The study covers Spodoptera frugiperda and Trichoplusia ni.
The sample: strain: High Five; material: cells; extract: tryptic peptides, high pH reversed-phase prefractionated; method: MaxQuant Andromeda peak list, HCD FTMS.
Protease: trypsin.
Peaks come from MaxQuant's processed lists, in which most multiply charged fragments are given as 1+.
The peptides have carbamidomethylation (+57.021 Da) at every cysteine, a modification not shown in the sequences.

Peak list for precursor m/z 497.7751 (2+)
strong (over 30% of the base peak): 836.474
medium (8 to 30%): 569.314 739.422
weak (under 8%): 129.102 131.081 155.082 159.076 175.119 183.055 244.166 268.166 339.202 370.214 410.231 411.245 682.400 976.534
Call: GTPGLASHVR (prob. 0.99)
Modifications: none; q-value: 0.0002; Stretches of unproven order: G1-T2, A6-S7, H8-V9
Fragment ions: y1 at 175.119 | y3 at 411.245 | y5 at 569.314 | y6 at 682.400 | y7 at 739.422 | y7++ at 370.214 | y8 at 836.474 | b2 at 159.076 | y8-NH3++ at 410.231 | a2 at 131.081 | internal PG at 155.082 | internal PGL at 268.166 | internal PGLA at 339.202